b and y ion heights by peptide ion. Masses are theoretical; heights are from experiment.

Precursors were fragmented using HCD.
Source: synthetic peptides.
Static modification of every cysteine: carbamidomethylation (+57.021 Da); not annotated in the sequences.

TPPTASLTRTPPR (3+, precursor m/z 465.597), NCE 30
	(175.119, 2%) y1
	(199.108, 6%) b2
	(470.272, 1%) y4
	(499.791, 5%) y9++
	(550.315, 11%) y10++
	(598.841, 100%) y11++
	(647.367, 4%) y12++

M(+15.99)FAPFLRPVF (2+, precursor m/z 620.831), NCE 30
	(166.086, 6%) y1
	(295.111, 53%) b2
	(362.207, 3%) y3
	(366.148, 53%) b3
	(438.261, 9%) y7++
	(473.779, 2%) y8++
	(518.309, 6%) y4
	(538.292, 2%) b9++
	(631.393, 4%) y5
	(778.461, 6%) y6
	(875.514, 100%) y7
	(879.455, 2%) b7
	(946.551, 25%) y8
	(1093.619, 4%) y9

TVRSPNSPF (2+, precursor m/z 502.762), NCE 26
	(166.086, 3%) y1
	(201.123, 6%) b2
	(263.139, 96%) y2
	(350.171, 14%) y3
	(357.224, 7%) b3
	(371.696, 6%) b7++
	(402.704, 3%) y7++
	(420.222, 15%) b8++
	(444.257, 2%) b4
	(648.299, 4%) y6
	(655.352, 23%) b6
	(742.384, 100%) b7
	(804.400, 16%) y7

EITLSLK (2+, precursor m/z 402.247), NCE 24
	(147.113, 30%) y1
	(243.134, 5%) b2
	(260.197, 13%) y2
	(281.184, 17%) y5++
	(337.726, 2%) y6++
	(347.229, 85%) y3
	(460.313, 37%) y4
	(561.361, 100%) y5
	(674.445, 3%) y6

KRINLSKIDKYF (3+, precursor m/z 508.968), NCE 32
	(166.086, 100%) y1
	(329.150, 34%) y2
	(356.727, 13%) b6++
	(407.229, 10%) y6++
	(420.774, 45%) b7++
	(457.245, 8%) y3
	(477.316, 10%) b8++
	(512.330, 14%) b4
	(534.830, 35%) b9++
	(572.271, 17%) y4
	(598.877, 53%) b10++
	(625.414, 27%) b5
	(680.409, 51%) b11++
	(685.356, 33%) y5
	(712.446, 33%) b6
	(813.451, 20%) y6
	(840.541, 22%) b7
	(953.625, 10%) b8
	(1068.652, 14%) b9

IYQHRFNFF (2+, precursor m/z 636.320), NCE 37
	(166.086, 77%) y1
	(313.155, 21%) y2
	(434.217, 10%) y6++
	(480.246, 8%) b7++
	(698.373, 15%) b5
	(730.367, 33%) y5
	(867.426, 100%) y6
	(959.485, 21%) b7
	(995.485, 77%) y7
	(1158.548, 50%) y8

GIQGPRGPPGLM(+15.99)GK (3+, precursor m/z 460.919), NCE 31
	(147.113, 15%) y1
	(171.113, 29%) b2
	(204.134, 26%) y2
	(299.171, 7%) b3
	(309.668, 2%) y6++
	(351.170, 14%) y3
	(356.193, 2%) b4
	(358.194, 1%) y7++
	(430.741, 5%) b9++
	(464.254, 4%) y4
	(513.282, 19%) y10++
	(521.275, 8%) y5
	(541.792, 99%) y11++
	(589.311, 3%) b12++
	(605.822, 100%) y12++
	(609.347, 1%) b6
	(618.328, 24%) y6
	(662.364, 1%) y13++
	(666.368, 5%) b7
	(715.381, 4%) y7
	(772.402, 3%) y8
	(860.474, 11%) b9

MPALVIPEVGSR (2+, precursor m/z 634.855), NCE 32
	(175.119, 2%) y1
	(229.101, 10%) b2
	(300.138, 40%) b3
	(319.172, 2%) y3
	(322.672, 2%) y6++
	(413.222, 19%) b4
	(418.241, 8%) y4
	(485.290, 1%) y9++
	(512.290, 18%) b5
	(547.283, 2%) y5
	(569.335, 10%) y11++
	(625.374, 5%) b6
	(644.336, 100%) y6
	(757.420, 60%) y7
	(856.489, 61%) y8
	(969.573, 27%) y9
	(1040.610, 30%) y10
	(1137.663, 10%) y11

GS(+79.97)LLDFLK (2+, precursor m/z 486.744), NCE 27
	(147.113, 29%) y1
	(260.197, 15%) y2
	(407.265, 24%) y3
	(522.292, 52%) y4
	(635.376, 100%) y5
	(748.460, 13%) y6